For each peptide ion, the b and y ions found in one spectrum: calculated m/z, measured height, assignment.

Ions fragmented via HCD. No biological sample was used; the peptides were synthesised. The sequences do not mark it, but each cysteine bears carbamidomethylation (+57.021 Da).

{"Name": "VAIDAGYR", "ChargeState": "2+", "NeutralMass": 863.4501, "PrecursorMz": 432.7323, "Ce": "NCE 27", "peakList": [[765.389, 660, "y7"], [694.352, 999, "y6"], [581.268, 978, "y5"], [470.261, 7, "b5"], [466.241, 577, "y4"], [399.224, 18, "b4"], [395.204, 249, "y3"], [347.680, 87, "y6^2+"], [338.182, 27, "y2"], [284.197, 28, "b3"], [175.119, 57, "y1"], [171.113, 483, "b2"]]}

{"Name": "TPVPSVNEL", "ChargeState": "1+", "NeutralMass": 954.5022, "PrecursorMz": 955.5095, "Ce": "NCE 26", "peakList": [[854.462, 40, "y8"], [824.415, 119, "b8"], [757.409, 90, "y7"], [695.372, 51, "b7"], [658.341, 999, "y6"], [581.329, 128, "b6"], [482.261, 36, "b5"], [395.229, 31, "b4"], [375.187, 25, "y3"], [298.176, 43, "b3"], [199.108, 19, "b2"]]}

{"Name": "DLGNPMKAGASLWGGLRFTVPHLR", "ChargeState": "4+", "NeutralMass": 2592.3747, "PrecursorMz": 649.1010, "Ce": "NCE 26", "peakList": [[1155.583, 47, "b12"], [955.467, 56, "b10"], [919.513, 62, "y17^2+"], [819.965, 122, "y14^2+"], [789.095, 999, "y22^3+"], [776.449, 76, "y13^2+"], [770.088, 157, "y21^3+"], [732.074, 907, "y20^3+"], [719.907, 689, "y12^2+"], [671.335, 92, "b13^2+"], [656.043, 49, "y18^3+"], [626.867, 464, "y11^2+"], [598.357, 71, "y10^2+"], [546.979, 49, "y14^3+"], [522.315, 110, "y4"], [521.753, 45, "b11^2+"], [517.968, 67, "y13^3+"], [480.274, 162, "y12^3+"], [400.183, 142, "b4"], [288.203, 32, "y2"], [286.140, 131, "b3"], [261.661, 78, "y4^2+"], [229.118, 457, "b2"], [175.119, 74, "y1"]]}

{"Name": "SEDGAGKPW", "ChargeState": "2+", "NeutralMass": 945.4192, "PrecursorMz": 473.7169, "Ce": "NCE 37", "peakList": [[730.352, 116, "y7"], [615.325, 85, "y6"], [558.303, 56, "y5"], [487.266, 172, "y4"], [430.245, 46, "y3"], [389.130, 16, "b4"], [332.109, 38, "b3"], [302.150, 999, "y2"], [279.655, 22, "y5^2+"], [217.082, 454, "b2"], [205.097, 119, "y1"]]}

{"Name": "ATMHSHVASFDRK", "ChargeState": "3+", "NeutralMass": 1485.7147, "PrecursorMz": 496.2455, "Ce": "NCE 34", "peakList": [[1046.538, 114, "y9"], [959.506, 110, "y8"], [822.447, 185, "y7"], [764.351, 67, "b7"], [723.378, 999, "y6"], [708.346, 198, "y12^2+"], [665.282, 409, "b6"], [657.822, 369, "y11^2+"], [652.341, 756, "y5"], [592.302, 533, "y10^2+"], [565.309, 107, "y4"], [523.773, 162, "y9^2+"], [480.257, 87, "y8^2+"], [418.198, 113, "b8^2+"], [411.727, 78, "y7^2+"], [382.679, 237, "b7^2+"], [333.145, 321, "b6^2+"], [326.674, 58, "y5^2+"], [303.214, 184, "y2"], [173.092, 177, "b2"], [147.113, 149, "y1"]]}

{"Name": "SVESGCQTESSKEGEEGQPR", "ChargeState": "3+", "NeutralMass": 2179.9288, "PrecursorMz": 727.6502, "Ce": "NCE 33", "peakList": [[1433.650, 133, "y13"], [1332.603, 88, "y12"], [1203.560, 180, "y11"], [1116.528, 122, "y10"], [1029.496, 108, "y9"], [997.921, 999, "y18^2+"], [933.400, 905, "y17^2+"], [901.401, 281, "y8"], [889.884, 476, "y16^2+"], [861.373, 181, "y15^2+"], [781.358, 172, "y14^2+"], [772.358, 413, "y7"], [717.329, 282, "y13^2+"], [715.337, 43, "y6"], [666.805, 120, "y12^2+"], [602.284, 137, "y11^2+"], [586.294, 104, "y5"], [558.768, 41, "y10^2+"], [515.252, 87, "y9^2+"], [457.252, 185, "y4"], [403.182, 24, "b4"], [400.230, 24, "y3"], [316.150, 142, "b3"], [272.172, 191, "y2"], [187.108, 682, "b2"], [175.119, 30, "y1"]]}

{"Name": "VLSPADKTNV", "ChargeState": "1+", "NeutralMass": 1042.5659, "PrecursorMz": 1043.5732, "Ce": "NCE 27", "peakList": [[944.505, 126, "y9"], [926.494, 267, "b9"], [831.421, 484, "y8"], [812.451, 513, "b8"], [744.389, 999, "y7"], [711.404, 244, "b7"], [647.336, 31, "y6"], [583.309, 121, "b6"], [576.299, 264, "y5"], [468.282, 50, "b5"], [461.272, 359, "y4"], [397.245, 12, "b4"], [333.177, 27, "y3"], [300.192, 52, "b3"], [232.129, 8, "y2"], [213.160, 36, "b2"]]}

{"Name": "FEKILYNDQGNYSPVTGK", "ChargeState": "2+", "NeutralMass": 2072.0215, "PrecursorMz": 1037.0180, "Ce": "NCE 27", "peakList": [[1869.902, 37, "b16"], [1768.854, 106, "b15"], [1668.823, 209, "y15"], [1572.733, 231, "b13"], [1555.739, 501, "y14"], [1485.701, 79, "b12"], [1442.655, 652, "y13"], [1322.638, 42, "b11"], [1279.591, 467, "y12"], [1165.548, 228, "y11"], [1151.573, 35, "b9"], [1050.521, 203, "y10"], [1023.515, 191, "b8"], [963.965, 45, "b17^2+"], [963.484, 39, "y17^2+"], [922.463, 220, "y9"], [908.488, 75, "b7"], [898.963, 415, "y16^2+"], [865.441, 106, "y8"], [794.445, 237, "b6"], [751.398, 129, "y7"], [631.381, 487, "b5"], [588.335, 305, "y6"], [518.297, 698, "b4"], [501.303, 999, "y5"], [405.213, 250, "b3"], [404.250, 48, "y4"], [305.182, 447, "y3"], [277.118, 118, "b2"], [204.134, 157, "y2"], [147.113, 54, "y1"]]}

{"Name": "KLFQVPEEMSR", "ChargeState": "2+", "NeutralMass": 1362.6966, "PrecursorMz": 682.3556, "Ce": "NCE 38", "peakList": [[1235.609, 170, "y10"], [1122.525, 531, "y9"], [975.456, 227, "y8"], [847.398, 334, "y7"], [748.329, 999, "y6"], [522.234, 182, "y4"], [393.191, 90, "y3"], [242.186, 70, "b2"], [175.119, 516, "y1"]]}

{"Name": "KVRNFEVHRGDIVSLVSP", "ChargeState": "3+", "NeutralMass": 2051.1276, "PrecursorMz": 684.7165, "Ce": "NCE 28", "peakList": [[969.039, 382, "b17^2+"], [925.523, 999, "b16^2+"], [875.989, 988, "b15^2+"], [819.447, 344, "b14^2+"], [775.931, 120, "b13^2+"], [726.397, 52, "b12^2+"], [669.855, 152, "b11^2+"], [583.831, 44, "b9^2+"], [203.103, 856, "y2"], [116.071, 691, "y1"]]}

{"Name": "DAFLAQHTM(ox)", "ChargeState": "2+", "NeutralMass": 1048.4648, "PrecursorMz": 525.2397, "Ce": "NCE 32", "peakList": [[863.408, 144, "y7"], [716.340, 618, "y6"], [603.255, 999, "y5"], [532.218, 146, "y4"], [518.261, 14, "b5"], [447.224, 46, "b4"], [432.208, 33, "y7^2+"], [404.160, 460, "y3"], [358.673, 33, "y6^2+"], [334.140, 426, "b3"], [302.131, 8, "y5^2+"], [267.101, 138, "y2"], [187.071, 371, "b2"], [166.053, 85, "y1"]]}